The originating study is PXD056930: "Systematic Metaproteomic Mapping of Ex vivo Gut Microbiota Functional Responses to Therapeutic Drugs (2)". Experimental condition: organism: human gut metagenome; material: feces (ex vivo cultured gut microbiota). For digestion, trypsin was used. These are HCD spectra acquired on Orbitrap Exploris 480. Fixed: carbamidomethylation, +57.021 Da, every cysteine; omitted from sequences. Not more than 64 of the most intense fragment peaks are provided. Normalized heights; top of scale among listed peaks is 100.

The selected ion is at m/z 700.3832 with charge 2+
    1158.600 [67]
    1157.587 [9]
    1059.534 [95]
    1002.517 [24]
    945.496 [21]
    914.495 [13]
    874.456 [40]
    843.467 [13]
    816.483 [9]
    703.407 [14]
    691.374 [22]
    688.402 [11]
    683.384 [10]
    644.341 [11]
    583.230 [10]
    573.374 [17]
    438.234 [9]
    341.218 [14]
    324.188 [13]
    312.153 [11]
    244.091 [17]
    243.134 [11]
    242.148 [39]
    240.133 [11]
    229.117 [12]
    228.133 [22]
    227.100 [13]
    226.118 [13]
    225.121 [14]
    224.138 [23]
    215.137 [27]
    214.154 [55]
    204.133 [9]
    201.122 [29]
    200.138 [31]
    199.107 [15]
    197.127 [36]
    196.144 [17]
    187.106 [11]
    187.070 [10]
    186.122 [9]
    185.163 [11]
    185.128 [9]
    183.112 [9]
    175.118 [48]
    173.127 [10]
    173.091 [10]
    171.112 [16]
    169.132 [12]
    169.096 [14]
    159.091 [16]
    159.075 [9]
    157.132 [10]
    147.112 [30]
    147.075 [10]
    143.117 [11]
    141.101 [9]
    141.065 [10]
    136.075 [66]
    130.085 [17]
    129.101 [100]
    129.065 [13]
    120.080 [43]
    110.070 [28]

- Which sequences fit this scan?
  QLVGGAGEDTILAR (0.99)

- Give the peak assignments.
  {"y11": 1059.534, "y12": 1158.600, "a2": 214.154, "y1": 175.118, "y8": 874.456, "b2": 242.148, "y10": 1002.517, "b2-H2O": 224.138, "prec-H2O++": 691.374, "y9": 945.496, "y5": 573.374, "b3": 341.218, "b2-NH3": 225.121, "b3-NH3": 324.188, "y6": 688.402, "b5-NH3": 438.234}

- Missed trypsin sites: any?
  No.